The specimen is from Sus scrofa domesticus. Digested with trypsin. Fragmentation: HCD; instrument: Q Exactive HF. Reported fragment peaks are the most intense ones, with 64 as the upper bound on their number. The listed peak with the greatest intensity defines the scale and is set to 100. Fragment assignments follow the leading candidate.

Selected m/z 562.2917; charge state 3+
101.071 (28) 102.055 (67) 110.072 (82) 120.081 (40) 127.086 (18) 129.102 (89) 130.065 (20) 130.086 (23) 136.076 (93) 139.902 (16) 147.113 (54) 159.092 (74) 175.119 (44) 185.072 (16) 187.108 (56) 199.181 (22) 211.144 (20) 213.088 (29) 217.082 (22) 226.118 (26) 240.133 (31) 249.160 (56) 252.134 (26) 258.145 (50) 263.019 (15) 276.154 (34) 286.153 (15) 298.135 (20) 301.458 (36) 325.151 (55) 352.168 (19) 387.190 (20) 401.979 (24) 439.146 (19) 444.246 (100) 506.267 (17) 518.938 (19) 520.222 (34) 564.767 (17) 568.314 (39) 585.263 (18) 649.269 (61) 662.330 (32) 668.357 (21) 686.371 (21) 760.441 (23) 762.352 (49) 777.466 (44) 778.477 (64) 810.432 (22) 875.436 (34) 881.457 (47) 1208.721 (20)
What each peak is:
147.113	y1
276.154	y2
520.222	y4
649.269	y5
762.352	y6
875.436	y7
568.314	b5
810.432	b7
129.102	y1-H2O
130.086	y1-NH3
258.145	y2-H2O
387.190	y3-H2O
187.108	a2
101.071	imm Q
102.055	imm E
Potential peptides:
- DVKPQLELIEDEEK, 99%
Precursor mass error: -2.0 ppm | Explained intensity: 34% | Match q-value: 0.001 | Precursor neutral mass: 1683.853 Da | Order not fixed by the main ion series: D1-Q5, L6-E7, D11-E12